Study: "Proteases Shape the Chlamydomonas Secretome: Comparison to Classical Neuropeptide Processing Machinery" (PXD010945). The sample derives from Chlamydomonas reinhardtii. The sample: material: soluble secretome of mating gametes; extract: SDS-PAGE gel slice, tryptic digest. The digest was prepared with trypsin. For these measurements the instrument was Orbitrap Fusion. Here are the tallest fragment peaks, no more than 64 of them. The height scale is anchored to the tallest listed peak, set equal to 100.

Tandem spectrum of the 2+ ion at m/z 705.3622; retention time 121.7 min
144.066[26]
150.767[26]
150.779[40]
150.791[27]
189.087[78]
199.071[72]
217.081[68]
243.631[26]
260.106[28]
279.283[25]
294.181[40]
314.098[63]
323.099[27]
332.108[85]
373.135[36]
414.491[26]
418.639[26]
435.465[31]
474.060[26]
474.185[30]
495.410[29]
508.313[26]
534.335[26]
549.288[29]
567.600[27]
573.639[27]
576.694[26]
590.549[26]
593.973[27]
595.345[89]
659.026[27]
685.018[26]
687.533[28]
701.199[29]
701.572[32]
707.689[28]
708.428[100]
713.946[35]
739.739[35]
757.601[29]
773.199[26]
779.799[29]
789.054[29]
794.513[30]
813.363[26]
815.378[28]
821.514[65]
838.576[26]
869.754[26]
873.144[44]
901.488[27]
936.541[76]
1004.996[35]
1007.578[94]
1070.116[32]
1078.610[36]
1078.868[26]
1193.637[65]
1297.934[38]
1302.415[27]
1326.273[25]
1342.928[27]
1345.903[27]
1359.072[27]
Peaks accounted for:
mz,ion
189.09,a2
199.07,b2-18
217.08,b2
294.18,y2
314.10,b3-18
332.11,b3
373.14,int DAAD
474.19,b5
508.31,y4
595.35,y5
708.43,y6
815.38,b8
821.51,y7
936.54,y8
1007.58,y9
1078.61,y10
1193.64,y11
Call: DTDAADLLSTLFK
Confidence: 0.99
Modifications: none
Chemical formula: C62H100N14O23
Monoisotopic mass: 1408.7086 Da
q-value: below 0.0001
Protein: acetyl-CoA C-acyltransferase (CHLRE_17g723650v5, A8J6J6)